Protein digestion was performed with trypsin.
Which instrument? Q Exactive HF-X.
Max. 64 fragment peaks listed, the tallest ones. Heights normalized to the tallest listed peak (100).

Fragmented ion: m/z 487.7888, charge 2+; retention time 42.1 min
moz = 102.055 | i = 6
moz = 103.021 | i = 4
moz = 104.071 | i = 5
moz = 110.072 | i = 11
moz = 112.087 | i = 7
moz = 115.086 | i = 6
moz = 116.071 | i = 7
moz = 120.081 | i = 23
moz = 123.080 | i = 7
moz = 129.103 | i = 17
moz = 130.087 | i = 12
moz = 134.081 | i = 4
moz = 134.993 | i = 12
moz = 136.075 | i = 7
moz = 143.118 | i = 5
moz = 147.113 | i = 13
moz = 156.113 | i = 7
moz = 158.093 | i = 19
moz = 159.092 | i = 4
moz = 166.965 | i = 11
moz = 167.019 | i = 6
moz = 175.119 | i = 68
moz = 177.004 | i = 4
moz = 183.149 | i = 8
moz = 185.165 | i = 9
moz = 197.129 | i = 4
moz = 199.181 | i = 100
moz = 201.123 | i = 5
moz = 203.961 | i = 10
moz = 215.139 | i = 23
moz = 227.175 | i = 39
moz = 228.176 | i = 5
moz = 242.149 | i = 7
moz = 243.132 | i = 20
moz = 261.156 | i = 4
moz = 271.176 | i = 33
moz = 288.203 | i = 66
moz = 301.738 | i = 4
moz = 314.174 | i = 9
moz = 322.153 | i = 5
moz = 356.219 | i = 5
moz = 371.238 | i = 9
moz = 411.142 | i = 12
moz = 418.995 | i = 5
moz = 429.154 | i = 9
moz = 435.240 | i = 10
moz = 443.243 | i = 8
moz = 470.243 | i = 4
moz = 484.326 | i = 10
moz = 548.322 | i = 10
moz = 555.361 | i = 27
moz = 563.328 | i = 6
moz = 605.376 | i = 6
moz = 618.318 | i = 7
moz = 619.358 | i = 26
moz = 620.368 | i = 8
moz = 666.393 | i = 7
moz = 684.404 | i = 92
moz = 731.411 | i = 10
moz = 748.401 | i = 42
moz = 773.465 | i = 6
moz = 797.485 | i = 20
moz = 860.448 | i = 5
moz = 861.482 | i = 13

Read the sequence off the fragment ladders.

Precursor at m/z 487.7888 and 2+, hence neutral mass 973.563 Da.

Stepping through the y ions from the C-terminus, beginning from water plus a proton (19.018):
y1 175.119: +156.101 = R
y2 322.153: +147.034 = M(+15.99)
y3 435.240: +113.087 = L/I
y4 548.322: +113.082 = L/I
y5 619.358: +71.036 = A
y6 748.401: +129.043 = E
y7 861.482: +113.081 = L/I
Gap from the last y ion to MH+: 113.09 = L/I

The b series goes from the N-terminus, and its starting value is a proton (1.007):
b2 227.175: +226.168 = perhaps L/I + L/I
b3 356.219: +129.044 = E

The peptide ILEALLM[Oxidation]R is the match, with a theoretical mass of 973.563 Da. These steps cannot tell L from I.

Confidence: 99%
Fragment ions:
imm E: 102.055
imm R-NH3: 112.087
y1-NH3: 158.093
y1: 175.119
a2: 199.181
b2: 227.175
b2 isotope: 228.176
y2: 322.153
b3: 356.219
y3-CH4SO: 371.238
y3: 435.240
y4-CH4SO: 484.326
y4: 548.322
y5-CH4SO: 555.361
y5: 619.358
y6-CH4SO: 684.404
y6: 748.401
y7-CH4SO: 797.485
y7: 861.482